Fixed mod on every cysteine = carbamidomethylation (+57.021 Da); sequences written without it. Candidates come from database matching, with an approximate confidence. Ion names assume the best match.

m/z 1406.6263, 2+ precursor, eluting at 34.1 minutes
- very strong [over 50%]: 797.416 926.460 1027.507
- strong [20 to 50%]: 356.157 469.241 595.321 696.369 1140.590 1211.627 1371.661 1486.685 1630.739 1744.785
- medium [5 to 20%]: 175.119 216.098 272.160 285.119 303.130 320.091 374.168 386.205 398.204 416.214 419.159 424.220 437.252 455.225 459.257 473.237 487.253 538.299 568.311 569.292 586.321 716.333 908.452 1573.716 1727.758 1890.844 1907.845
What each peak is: 175.119: y1; 437.252: y3; 538.299: y4; 595.321: y5; 696.369: y6; 797.416: y7; 926.460: y8; 1027.507: y9; 1140.590: y10; 1211.627: y11; 1371.661: y12; 1486.685: y13; 1573.716: y14; 1630.739: y15; 1744.785: y16; 1907.845: y17; 416.214: b4; 487.253: b5; 586.321: b6; 908.452: y8-H2O; 1727.758: y16-NH3; 398.204: b4-H2O; 469.241: b5-H2O; 568.311: b6-H2O; 569.292: b6-NH3; 716.333: b7-NH3; 459.257: a5; 216.098: int NT; 272.160: int TAV; 285.119: int SNT-H2O; 303.130: int SNT; 320.091: int M(ox)GD; 374.168: int SNTA; 386.205: int NTAV; 419.159: int VM(ox)GD
Possible peptides: {"LSNTAVM(ox)GDYNGSDCALTETTGTYVR": "99%"}
Modifications: oxidation on M7 | Elemental formula: C115H182N32O46S2 | Calculated mass: 2811.2327 Da | Matched intensity: 93% | Source protein: Hypothetical lipoprotein (Fjoh_4843, A5FAC1) | Protein positions: 72-97 | Measured neutral mass: 2811.238 Da

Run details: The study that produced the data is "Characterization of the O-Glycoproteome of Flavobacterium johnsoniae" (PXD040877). Sampled organism(s): Flavobacterium johnsoniae UW101. Experimental condition: strain: UW101; extract: SDS-PAGE gel bands, trypsin digest. Protease for the digest: trypsin. The mass spectrometer was Orbitrap Fusion Lumos.